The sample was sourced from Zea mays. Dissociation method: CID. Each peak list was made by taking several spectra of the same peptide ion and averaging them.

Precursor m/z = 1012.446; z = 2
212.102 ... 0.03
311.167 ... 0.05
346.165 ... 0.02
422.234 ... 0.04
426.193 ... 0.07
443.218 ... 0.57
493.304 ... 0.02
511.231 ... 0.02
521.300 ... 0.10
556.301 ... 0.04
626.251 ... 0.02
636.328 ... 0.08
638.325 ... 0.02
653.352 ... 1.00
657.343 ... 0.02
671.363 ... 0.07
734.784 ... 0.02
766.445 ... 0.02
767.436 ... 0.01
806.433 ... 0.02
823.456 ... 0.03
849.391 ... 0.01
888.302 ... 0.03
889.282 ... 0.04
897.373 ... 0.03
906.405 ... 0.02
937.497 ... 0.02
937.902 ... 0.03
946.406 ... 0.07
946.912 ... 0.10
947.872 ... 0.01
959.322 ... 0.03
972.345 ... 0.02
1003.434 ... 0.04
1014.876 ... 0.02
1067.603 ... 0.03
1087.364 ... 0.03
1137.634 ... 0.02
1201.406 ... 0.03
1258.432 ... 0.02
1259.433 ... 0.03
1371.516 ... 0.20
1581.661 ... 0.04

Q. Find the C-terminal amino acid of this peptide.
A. Asparagine, i.e. N.

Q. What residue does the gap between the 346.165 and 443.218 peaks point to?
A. Peak-to-peak difference 97.053; matches proline (P), residue mass 97.053.

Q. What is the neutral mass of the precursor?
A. 2022.877 Da, which is the difference m/z − 1.00728 multiplied by 2.

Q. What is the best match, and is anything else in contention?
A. HMIEDDC(cam)ADNGIPLPNVN
Estimated confidence: 99%

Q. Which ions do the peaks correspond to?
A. 212.102 = PN internal, 311.167 = PNV internal, 346.165 = y(3), 422.234 = PLPN internal, 426.193 = y(4)-NH3, 443.218 = y(4), 511.231 = b(4), 521.300 = PLPNV internal, 556.301 = y(5), 626.251 = b(5), 636.328 = y(6)-NH3, 653.352 = y(6), 734.784 = b(13)++, 806.433 = y(8)-NH3, 823.456 = y(8), 937.497 = y(9), 937.902 = b(17)-NH3++, 946.406 = b(17)++, 946.912 = b(17)++ 13C, 972.345 = b(8), 1003.434 = p-H2O++, 1087.364 = b(9), 1201.406 = b(10), 1258.432 = b(11), 1259.433 = b(11) 13C, 1371.516 = b(12), 1581.661 = b(14)

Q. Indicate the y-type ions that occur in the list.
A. y3, y4, y5, y6, y8 and y9.

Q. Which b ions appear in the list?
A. b4, b5, b8, b9, b10, b11, b12, b13, b14 and b17.

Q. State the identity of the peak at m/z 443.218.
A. m/z 443.218: y(4), the last 4 residues (PNVN), charge 1+.

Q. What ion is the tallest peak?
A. The ion observed at m/z 653.352 is y(6). It represents the last 6 residues (PLPNVN), charge 1+.